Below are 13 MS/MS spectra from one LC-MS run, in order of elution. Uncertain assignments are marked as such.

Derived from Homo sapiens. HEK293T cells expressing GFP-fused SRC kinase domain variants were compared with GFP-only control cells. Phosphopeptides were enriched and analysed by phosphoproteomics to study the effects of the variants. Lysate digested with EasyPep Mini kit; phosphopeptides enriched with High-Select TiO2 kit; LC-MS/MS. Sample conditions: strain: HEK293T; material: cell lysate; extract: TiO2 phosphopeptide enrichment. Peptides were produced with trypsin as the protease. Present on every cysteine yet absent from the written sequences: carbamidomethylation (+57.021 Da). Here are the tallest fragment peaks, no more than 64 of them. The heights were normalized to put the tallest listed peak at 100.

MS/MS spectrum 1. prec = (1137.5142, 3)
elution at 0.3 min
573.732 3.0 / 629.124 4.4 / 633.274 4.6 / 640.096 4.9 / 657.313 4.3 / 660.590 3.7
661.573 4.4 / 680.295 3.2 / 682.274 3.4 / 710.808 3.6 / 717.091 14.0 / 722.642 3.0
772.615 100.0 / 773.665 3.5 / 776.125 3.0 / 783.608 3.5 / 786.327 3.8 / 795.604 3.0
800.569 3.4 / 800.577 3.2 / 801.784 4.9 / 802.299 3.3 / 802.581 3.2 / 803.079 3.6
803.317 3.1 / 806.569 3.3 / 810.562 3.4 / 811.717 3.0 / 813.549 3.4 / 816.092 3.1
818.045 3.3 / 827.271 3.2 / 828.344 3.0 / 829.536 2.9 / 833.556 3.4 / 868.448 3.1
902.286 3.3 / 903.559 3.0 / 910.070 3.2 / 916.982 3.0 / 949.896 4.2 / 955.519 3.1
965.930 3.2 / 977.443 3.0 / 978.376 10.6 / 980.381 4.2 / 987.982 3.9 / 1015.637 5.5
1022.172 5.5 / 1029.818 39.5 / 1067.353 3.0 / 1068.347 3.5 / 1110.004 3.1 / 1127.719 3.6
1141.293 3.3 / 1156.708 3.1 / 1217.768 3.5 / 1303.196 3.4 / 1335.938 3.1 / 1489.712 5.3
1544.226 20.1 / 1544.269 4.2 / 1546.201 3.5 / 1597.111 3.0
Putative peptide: unknown

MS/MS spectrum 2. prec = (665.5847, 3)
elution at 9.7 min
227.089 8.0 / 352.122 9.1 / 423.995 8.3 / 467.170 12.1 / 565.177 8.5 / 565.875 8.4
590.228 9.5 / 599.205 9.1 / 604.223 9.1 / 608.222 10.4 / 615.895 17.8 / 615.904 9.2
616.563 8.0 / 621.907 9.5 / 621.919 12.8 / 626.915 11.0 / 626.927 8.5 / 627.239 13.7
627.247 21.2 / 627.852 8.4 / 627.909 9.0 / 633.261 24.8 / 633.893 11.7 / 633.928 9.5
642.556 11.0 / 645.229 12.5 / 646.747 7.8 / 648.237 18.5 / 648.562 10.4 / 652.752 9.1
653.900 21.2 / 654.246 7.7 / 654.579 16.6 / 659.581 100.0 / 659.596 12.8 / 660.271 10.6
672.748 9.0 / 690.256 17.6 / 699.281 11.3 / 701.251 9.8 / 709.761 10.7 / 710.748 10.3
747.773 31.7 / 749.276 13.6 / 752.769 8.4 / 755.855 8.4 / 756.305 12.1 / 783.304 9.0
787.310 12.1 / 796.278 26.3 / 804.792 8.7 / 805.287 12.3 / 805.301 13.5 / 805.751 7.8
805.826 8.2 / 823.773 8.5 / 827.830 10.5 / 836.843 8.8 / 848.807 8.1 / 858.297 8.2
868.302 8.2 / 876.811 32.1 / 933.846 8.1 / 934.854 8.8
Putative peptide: QNGSNDSDRY(+79.97)SDNEEGK
Confidence: moderate
Close rivals: QNGSNDSDRYS(+79.97)DNEEGK [very weak]
The site of the modification is ambiguous.
Assigned peaks (top candidate): 659.581: prec-H2O+++; 876.811: y(15)++; 747.773: y(12)++; 796.278: y(13)-NH3++; 690.256: y(11)++; 805.301: y(13)++ iso1; 805.287: y(13)++ iso1; 701.251: b(12)-H2O++; 599.205: b(6)-NH3; 804.792: y(13)++; 565.875: y(14)+++; 868.302: y(15)-NH3++; 933.846: y(16)++; 646.747: y(10)++

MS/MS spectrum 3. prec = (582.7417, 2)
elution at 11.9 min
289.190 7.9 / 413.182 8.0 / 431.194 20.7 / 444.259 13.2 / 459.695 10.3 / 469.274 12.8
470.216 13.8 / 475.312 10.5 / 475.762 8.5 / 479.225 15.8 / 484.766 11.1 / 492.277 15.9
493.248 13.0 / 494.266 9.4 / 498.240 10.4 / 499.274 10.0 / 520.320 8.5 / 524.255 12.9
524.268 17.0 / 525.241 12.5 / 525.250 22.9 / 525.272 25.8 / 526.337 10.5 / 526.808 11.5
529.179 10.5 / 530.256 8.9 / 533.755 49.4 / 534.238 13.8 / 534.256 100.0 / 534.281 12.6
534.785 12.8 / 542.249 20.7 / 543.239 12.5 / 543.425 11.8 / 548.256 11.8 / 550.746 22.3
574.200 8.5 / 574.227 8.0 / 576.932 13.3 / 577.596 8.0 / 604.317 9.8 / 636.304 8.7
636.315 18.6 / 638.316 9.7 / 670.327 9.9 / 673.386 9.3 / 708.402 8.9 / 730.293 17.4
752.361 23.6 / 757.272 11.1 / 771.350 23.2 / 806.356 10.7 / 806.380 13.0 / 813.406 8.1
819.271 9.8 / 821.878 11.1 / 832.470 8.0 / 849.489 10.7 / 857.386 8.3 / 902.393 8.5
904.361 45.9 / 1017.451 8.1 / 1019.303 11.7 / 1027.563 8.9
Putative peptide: M(+15.99)IST(+79.97)PS(+79.97)PKK
Confidence: moderate
Close rivals: M(+15.99)IS(+79.97)TPS(+79.97)PKK [very weak]
The site of the modification is ambiguous.
Assigned peaks (top candidate): 533.755: prec-H3PO4++; 904.361: y(7); 550.746: prec-CH4SO++; 431.194: b(4)-H3PO4; 636.315: y(5); 806.380: y(7)-H3PO4; 529.179: b(4); 1017.451: y(8); 574.227: prec-NH3++

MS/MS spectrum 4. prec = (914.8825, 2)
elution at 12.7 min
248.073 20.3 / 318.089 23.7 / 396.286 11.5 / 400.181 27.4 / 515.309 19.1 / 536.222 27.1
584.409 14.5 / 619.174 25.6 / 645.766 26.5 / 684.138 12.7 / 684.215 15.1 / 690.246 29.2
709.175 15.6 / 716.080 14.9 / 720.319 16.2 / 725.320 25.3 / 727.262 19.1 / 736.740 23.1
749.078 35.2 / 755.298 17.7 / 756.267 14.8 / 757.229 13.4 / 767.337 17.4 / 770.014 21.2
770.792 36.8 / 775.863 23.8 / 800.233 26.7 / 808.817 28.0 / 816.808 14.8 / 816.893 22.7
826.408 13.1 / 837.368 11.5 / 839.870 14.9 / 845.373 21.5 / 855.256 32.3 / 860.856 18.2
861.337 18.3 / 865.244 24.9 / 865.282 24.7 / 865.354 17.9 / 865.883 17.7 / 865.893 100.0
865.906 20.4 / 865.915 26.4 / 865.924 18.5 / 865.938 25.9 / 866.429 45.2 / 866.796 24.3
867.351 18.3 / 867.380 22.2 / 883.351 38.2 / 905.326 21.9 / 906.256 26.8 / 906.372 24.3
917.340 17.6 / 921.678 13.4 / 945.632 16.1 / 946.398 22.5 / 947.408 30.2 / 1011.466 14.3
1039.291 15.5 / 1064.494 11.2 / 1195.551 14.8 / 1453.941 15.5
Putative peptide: S(+79.97)KSDGEAKPEPSPS(+79.97)PR
Confidence: moderate
Close rivals: S(+79.97)KSDGEAKPEPS(+79.97)PSPR [very weak]; SKS(+79.97)DGEAKPEPSPS(+79.97)PR [very weak]
The site of the modification is ambiguous.
Assigned peaks (top candidate): 865.893: prec-H3PO4++; 883.351: b(8); 770.792: b(14)-NH3++; 400.181: b(4)-H3PO4; 536.222: y(4); 906.372: prec-NH3++; 946.398: y(8); 865.354: b(8)-H2O; 767.337: y(14)++; 720.319: y(6); 684.215: b(6); 1195.551: b(12)-H3PO4; 1011.466: b(10)-H3PO4

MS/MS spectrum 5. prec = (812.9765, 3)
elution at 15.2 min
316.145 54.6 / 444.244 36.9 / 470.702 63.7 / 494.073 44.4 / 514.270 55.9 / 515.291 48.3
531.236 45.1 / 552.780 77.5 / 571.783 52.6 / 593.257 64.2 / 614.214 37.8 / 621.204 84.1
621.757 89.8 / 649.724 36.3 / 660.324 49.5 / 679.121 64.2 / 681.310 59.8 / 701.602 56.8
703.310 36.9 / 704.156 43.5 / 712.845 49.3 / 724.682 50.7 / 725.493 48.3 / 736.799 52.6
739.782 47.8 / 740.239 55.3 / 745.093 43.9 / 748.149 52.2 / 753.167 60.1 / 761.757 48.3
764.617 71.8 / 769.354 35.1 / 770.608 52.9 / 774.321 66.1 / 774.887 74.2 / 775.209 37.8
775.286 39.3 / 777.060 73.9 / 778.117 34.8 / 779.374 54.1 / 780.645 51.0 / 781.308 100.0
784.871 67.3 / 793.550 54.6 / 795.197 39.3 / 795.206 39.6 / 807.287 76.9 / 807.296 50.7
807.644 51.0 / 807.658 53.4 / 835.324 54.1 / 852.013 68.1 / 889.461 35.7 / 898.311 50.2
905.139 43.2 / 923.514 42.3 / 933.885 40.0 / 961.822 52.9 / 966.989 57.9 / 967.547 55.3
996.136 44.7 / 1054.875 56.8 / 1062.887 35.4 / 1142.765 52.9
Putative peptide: unassigned

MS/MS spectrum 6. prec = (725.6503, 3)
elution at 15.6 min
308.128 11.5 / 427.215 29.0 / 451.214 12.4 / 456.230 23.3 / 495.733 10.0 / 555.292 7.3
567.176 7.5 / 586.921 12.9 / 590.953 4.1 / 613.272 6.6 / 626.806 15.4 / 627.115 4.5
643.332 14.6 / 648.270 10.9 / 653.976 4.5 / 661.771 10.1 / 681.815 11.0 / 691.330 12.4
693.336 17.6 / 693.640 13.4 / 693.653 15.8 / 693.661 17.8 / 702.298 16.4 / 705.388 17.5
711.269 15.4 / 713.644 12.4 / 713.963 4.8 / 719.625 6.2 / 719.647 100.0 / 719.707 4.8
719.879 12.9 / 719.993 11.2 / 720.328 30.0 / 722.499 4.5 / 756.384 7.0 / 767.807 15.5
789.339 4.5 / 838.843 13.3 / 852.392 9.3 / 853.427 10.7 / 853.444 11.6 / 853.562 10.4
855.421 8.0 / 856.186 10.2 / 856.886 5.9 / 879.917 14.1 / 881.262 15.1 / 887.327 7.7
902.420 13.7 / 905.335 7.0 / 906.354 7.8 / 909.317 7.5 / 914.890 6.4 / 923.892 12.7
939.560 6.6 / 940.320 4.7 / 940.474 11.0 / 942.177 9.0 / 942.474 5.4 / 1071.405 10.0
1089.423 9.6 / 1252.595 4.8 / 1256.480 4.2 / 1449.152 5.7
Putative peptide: ESLS(+79.97)THTSPSQSPNSVHGSR
Confidence: very weak
Close rivals: ES(+79.97)LSTHTSPSQSPNSVHGSR [very weak]; ESLSTHTS(+79.97)PSQSPNSVHGSR [very weak]; ESLST(+79.97)HTSPSQSPNSVHGSR [very weak]
The site of the modification is ambiguous.
Assigned peaks (top candidate): 719.647: prec-H2O+++; 427.215: y(8)++; 456.230: y(4); 626.806: y(12)++; 879.917: b(17)-H3PO4++; 940.474: y(9); 853.427: y(8); 661.771: b(12)++; 1089.423: b(10)-H2O; 555.292: y(5); 756.384: y(7); 905.335: b(8)-H2O; 914.890: y(17)-NH3++; 1252.595: y(12)

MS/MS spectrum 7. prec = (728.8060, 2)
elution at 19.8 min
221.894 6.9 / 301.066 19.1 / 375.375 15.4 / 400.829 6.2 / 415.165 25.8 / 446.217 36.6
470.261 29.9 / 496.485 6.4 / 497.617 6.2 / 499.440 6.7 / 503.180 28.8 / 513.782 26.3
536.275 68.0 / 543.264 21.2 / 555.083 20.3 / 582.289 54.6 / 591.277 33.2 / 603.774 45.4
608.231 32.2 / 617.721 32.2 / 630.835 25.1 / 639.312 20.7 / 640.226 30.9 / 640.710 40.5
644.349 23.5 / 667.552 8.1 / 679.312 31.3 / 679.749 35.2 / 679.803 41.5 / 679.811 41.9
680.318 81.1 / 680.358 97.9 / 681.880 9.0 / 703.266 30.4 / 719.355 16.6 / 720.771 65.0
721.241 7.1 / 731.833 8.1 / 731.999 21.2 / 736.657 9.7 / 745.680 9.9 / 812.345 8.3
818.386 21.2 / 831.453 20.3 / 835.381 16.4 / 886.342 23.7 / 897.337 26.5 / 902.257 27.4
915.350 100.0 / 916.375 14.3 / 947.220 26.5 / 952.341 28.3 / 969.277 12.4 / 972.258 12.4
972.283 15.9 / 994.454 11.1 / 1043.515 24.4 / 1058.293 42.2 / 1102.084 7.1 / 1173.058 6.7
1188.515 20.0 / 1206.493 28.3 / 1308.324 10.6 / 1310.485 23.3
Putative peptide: SYYKPDS(+79.97)PEYK
Confidence: weak
Close rivals: SYYKPDSPEY(+79.97)K [weak]
The site of the modification is ambiguous.
Assigned peaks (top candidate): 915.350: y(7); 536.275: y(4); 679.811: prec-H3PO4++; 703.266: y(5); 1206.493: y(9); 897.337: y(7)-H2O; 1310.485: b(10); 639.312: b(5); 1188.515: y(9)-H2O

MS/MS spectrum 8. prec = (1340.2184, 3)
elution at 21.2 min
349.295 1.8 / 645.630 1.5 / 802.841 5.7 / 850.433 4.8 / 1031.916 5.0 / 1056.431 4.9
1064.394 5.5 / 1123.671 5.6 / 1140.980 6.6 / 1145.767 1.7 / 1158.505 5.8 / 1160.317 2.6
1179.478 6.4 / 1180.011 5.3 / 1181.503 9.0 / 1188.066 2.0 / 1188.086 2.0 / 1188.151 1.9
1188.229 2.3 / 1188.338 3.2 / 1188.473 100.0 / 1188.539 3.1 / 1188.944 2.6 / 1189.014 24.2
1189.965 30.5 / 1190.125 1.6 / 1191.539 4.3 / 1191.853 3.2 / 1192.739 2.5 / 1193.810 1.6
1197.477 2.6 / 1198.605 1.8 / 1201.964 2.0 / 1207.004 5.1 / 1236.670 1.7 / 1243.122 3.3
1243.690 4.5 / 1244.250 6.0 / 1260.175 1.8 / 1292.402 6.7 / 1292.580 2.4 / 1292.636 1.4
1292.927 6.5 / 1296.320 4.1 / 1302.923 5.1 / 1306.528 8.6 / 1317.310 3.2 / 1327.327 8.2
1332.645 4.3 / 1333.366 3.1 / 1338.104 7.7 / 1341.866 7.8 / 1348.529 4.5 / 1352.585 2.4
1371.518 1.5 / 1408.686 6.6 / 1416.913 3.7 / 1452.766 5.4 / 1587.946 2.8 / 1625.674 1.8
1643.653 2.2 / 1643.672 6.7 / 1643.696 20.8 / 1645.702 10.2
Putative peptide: none found

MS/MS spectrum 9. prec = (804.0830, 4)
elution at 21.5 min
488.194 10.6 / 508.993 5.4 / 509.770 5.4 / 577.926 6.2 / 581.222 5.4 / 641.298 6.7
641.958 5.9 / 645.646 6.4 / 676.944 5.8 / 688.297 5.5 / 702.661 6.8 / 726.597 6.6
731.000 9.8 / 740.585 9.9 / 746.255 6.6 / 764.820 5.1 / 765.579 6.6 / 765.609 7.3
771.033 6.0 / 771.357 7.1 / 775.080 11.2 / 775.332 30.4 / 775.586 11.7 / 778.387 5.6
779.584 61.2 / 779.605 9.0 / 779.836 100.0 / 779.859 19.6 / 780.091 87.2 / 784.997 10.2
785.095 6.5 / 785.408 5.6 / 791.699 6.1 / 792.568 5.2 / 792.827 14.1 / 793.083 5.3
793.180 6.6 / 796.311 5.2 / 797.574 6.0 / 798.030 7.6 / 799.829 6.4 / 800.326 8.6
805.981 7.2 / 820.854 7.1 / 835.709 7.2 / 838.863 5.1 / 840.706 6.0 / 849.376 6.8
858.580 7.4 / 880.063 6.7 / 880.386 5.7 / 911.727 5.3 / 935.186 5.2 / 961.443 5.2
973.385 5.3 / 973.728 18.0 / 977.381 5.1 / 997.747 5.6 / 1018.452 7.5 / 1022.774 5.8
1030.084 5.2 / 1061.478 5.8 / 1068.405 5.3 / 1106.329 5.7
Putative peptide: unknown

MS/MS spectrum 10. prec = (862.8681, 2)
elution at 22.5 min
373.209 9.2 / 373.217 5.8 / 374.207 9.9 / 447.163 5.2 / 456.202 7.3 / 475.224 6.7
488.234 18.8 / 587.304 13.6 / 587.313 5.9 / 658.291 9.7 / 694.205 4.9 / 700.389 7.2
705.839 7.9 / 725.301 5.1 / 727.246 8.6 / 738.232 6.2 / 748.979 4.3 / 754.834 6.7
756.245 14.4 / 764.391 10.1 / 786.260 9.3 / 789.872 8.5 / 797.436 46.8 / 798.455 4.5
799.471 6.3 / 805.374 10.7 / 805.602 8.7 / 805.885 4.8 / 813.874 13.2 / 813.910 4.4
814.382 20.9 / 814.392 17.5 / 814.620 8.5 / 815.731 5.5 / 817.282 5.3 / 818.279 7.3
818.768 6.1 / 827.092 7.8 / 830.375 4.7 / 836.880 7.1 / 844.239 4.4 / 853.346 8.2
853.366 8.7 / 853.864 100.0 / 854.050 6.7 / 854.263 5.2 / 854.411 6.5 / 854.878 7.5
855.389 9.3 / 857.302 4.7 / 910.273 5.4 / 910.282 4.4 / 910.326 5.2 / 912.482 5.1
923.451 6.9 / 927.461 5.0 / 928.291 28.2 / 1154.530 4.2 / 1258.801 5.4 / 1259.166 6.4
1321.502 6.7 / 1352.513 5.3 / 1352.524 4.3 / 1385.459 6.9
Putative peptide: ESEKS(+79.97)DGDPIVDPEK
Confidence: strong
Close rivals: ES(+79.97)EKSDGDPIVDPEK [very weak]
The site of the modification is ambiguous.
Assigned peaks (top candidate): 853.864: prec-H2O++; 797.436: y(7); 928.291: b(8); 814.382: prec-H3PO4++ iso1; 488.234: y(4); 756.245: b(6); 587.304: y(5); 813.874: prec-H3PO4++; 373.209: y(3); 705.839: y(13)-H3PO4++; 456.202: b(4)-H2O; 700.389: y(6); 754.834: y(13)++; 738.232: b(6)-H2O; 725.301: b(13)++; 912.482: y(8); 910.282: b(8)-H2O; 1352.524: b(12)

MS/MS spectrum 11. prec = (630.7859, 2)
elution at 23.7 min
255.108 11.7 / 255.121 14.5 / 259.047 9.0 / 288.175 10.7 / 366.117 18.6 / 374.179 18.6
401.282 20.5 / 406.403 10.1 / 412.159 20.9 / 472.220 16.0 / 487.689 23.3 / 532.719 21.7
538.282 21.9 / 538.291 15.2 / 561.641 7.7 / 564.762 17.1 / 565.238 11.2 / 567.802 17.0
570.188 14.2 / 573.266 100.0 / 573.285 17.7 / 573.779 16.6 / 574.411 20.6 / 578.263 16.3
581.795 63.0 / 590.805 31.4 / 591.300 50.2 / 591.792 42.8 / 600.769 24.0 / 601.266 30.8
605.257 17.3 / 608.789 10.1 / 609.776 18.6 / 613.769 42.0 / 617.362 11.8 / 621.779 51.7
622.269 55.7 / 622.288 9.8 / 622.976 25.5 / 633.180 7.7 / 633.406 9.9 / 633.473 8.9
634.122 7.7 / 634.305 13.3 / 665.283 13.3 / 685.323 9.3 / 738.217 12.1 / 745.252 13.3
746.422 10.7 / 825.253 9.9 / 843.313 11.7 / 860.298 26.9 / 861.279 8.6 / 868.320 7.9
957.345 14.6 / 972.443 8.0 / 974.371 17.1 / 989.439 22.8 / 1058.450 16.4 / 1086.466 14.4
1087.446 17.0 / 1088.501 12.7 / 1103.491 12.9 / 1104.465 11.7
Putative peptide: DREY(+79.97)TDIIR
Confidence: strong
Assigned peaks: 573.266: y(8)++; 581.795: prec-H3PO4++; 622.269: prec-NH3++; 621.779: prec-H2O++; 860.298: b(6); 989.439: y(7); 401.282: y(3); 564.762: y(8)-NH3++; 1058.450: a(8); 1086.466: b(8); 745.252: b(5); 617.362: y(5); 255.108: b(2)-NH3

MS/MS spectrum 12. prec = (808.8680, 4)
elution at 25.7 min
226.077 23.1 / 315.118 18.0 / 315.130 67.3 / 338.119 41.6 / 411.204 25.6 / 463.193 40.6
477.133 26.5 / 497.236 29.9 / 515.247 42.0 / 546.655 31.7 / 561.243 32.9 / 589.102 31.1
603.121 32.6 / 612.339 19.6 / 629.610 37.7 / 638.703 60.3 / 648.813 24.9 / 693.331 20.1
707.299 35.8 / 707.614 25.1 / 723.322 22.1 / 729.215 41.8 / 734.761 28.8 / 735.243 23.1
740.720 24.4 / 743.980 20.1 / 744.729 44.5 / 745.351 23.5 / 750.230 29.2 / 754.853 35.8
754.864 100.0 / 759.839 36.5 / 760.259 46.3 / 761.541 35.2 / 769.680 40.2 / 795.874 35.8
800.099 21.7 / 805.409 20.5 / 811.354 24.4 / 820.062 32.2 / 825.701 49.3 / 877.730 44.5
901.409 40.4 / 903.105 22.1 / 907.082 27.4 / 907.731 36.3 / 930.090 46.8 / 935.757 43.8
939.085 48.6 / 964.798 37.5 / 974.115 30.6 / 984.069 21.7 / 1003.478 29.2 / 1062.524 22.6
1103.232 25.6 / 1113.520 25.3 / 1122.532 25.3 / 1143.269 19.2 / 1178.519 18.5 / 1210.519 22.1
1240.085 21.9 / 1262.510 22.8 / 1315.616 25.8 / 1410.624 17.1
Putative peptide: ENALS(+79.97)SGTLQEEQRTPPPGQDTQQFHEK
Confidence: very weak
Close rivals: ENALSSGTLQEEQRT(+79.97)PPPGQDTQQFHEK [very weak]; ENALSS(+79.97)GTLQEEQRTPPPGQDTQQFHEK [very weak]; ENALSSGT(+79.97)LQEEQRTPPPGQDTQQFHEK [very weak]
The site of the modification is ambiguous.
Assigned peaks (top candidate): 754.864: y(13)++; 315.130: b(3); 935.757: y(24)+++; 497.236: b(5)-H3PO4; 1003.478: y(17)-NH3++; 648.813: y(11)-H2O++; 1210.519: b(11); 1410.624: b(25)++

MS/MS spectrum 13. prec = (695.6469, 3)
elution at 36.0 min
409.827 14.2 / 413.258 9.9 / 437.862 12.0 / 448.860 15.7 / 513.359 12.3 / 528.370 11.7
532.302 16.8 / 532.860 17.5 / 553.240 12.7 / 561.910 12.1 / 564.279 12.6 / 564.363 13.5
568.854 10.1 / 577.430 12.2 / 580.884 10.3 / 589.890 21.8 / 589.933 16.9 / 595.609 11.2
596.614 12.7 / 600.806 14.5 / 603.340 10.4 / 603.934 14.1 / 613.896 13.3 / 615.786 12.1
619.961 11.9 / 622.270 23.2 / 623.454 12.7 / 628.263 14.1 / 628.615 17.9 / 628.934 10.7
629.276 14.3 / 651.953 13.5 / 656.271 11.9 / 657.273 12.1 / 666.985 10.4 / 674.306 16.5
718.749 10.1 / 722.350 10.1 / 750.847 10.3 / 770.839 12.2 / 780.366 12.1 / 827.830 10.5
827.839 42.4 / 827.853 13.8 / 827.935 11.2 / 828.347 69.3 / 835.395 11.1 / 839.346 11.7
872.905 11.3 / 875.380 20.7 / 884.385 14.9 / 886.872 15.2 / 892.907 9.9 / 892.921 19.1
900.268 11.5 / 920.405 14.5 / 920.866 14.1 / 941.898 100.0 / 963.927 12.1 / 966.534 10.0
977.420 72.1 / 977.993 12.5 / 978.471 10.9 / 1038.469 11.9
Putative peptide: VETVKS(+79.97)DNKDDDIDIDAI
Confidence: weak
Close rivals: VET(+79.97)VKSDNKDDDIDIDAI [very weak]
The site of the modification is ambiguous.
Assigned peaks (top candidate): 941.898: b(16)++; 977.420: b(17)++; 828.347: b(14)++ iso1; 827.839: b(14)++; 875.380: b(15)-H2O++; 884.385: b(15)++; 920.405: y(16)-NH3++; 656.271: b(11)++; 839.346: b(7); 835.395: b(15)-H3PO4++; 892.907: b(16)-H3PO4++